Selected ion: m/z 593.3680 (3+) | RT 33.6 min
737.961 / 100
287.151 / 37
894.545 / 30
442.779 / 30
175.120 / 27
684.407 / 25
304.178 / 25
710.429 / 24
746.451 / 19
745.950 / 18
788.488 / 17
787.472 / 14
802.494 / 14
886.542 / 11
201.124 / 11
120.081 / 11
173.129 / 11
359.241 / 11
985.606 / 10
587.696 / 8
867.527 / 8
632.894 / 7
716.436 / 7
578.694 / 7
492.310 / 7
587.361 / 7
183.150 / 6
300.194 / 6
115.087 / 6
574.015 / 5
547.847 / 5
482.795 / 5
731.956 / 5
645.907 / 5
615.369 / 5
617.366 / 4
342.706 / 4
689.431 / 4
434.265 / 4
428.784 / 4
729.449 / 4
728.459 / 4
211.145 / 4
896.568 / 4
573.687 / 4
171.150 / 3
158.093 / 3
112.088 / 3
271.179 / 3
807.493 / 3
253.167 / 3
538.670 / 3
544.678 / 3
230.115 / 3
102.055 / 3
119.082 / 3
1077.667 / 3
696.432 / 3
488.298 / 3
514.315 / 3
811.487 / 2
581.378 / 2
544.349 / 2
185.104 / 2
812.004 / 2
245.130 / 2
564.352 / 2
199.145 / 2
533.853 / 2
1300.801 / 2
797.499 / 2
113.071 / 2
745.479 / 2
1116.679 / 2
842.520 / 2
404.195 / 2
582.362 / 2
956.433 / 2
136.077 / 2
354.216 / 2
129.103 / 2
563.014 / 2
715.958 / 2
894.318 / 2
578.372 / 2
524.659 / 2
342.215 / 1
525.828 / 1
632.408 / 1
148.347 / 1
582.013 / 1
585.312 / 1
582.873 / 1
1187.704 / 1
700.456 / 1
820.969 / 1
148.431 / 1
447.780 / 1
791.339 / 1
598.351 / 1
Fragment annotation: y1 (175.12), y3 (359.24), y5 (587.36), y6 (684.41), y6(2+) (342.71), y7 (797.50), y8 (894.55), y8(2+) (447.78), y9(2+) (525.83), y10(2+) (582.36), y11(2+) (632.89), y12(2+) (689.43), y13(2+) (737.96), y13(3+) (492.31), b2 (304.18), b4 (514.32), b5 (615.37), b6 (728.46), b7(2+) (442.78), b9(2+) (547.85), b11(2+) (645.91), b12(2+) (710.43), b13(2+) (745.95), b14(2+) (802.49), y1-17 (158.09), y2-17 (271.18), y3-17 (342.22), y13-17(2+) (729.45), y14-17(2+) (807.49), b2-17 (287.15), b7-17 (867.53), b7-17(2+) (434.27), b8-17(2+) (482.80), b9-17 (1077.67), a6 (700.46), precursor-17(3+) (587.70), int(PI-28) (183.15), int(PI) (211.15), int(PITLR) (581.38), imm. E (102.06), imm. R-17 (112.09), imm. F (120.08), b13(2+) iso1 (746.45)
Possible identities:
#1 FRPITLRPLPVEAIR	very high
PTMs: none
Monoisotopic mass: 1777.0727 Da
Error: +5.3 ppm
Share of listed intensity explained: 70%
Backbone bonds with an ion: 13 of 14
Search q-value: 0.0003
Measured neutral mass: 1777.082 Da
Termini: one end was not made by the enzyme

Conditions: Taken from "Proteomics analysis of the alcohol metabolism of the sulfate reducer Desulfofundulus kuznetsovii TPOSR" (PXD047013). Sample: Desulfofundulus sp. TPOSR. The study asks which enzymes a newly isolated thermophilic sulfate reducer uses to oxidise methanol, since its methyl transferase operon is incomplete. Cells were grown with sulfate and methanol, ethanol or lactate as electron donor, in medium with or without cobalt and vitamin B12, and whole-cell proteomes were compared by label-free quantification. Conditions of this sample: strain: TPOSR (DSM 110707); genome: GCF_011393055.1; material: cells; treatment: lactate (20 mM) as electron donor; time: mid-exponential phase. Digestion was done with trypsin. Spectra from Orbitrap Exploris 480, fragmentation method HCD.